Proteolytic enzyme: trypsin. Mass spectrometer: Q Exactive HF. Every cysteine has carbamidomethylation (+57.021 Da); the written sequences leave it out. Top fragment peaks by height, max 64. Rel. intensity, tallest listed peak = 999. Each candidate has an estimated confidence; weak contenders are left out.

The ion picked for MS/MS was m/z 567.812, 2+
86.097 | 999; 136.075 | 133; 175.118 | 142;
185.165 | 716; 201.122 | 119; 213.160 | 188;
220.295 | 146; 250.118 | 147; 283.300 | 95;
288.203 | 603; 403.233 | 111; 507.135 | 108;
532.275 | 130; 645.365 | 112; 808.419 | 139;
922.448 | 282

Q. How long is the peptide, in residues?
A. A total of 9 residues.

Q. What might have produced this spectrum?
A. IVNYLEDLR
Conf.: near certain

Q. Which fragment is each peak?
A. 86.10 (immonium L/I), 136.08 (immonium Y), 175.12 (y1), 185.17 (a2), 213.16 (b2), 288.20 (y2), 403.23 (y3), 532.28 (y4), 645.37 (y5), 808.42 (y6), 922.45 (y7)

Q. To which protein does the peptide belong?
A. Nicotinate phosphoribosyltransferase (SP_1421, A0A0H2UQS6), residues 56 to 64.

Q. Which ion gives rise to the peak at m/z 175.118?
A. m/z 175.118, ion y1, the last residue (R), charge 1+.